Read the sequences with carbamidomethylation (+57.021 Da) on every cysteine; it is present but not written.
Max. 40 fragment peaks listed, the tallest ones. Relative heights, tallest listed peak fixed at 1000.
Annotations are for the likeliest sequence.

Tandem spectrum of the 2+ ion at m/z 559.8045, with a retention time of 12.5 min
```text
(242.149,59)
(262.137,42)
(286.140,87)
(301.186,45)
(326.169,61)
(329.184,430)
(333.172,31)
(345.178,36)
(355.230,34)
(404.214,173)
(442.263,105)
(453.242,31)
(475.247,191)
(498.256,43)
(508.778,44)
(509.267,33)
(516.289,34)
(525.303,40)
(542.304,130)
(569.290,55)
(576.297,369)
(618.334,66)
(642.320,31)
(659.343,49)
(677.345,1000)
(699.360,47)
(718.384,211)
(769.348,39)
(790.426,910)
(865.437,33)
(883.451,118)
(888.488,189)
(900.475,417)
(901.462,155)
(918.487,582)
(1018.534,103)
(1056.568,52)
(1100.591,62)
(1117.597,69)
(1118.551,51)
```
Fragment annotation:
- 262.137: y2
- 333.172: y3
- 404.214: y4
- 475.247: y5
- 576.297: y6
- 677.345: y7
- 790.426: y8
- 918.487: y9
- 516.289: y10²⁺
- 329.184: b3
- 442.263: b4
- 659.343: y7-H2O
- 900.475: y9-H2O
- 901.462: y9-NH3
- 525.303: b5-H2O
- 301.186: a3
- 242.149: internal LQ
- 345.178: internal TTAA
- 355.230: internal LQL
Top candidate: SLQLTTAAADK
Conf.: 99%
Formula: C47H83N13O18 | Mass error: -3.1 ppm | Explained intensity: 75% | Protein's organism: Akkermansia muciniphila | Residues whose order the peaks leave open: D10-K11

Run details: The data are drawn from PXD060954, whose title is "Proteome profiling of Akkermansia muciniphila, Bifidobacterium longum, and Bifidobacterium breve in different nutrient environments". Sample source (organism): Akkermansia muciniphila ATCC BAA-835. The sample: strain: ATCC BAA-835; treatment: monoculture; medium: BHI base medium; material: cell pellet; time: 24 h. The proteins were cleaved with trypsin. The mass spectrometer used for acquisition was timsTOF Pro.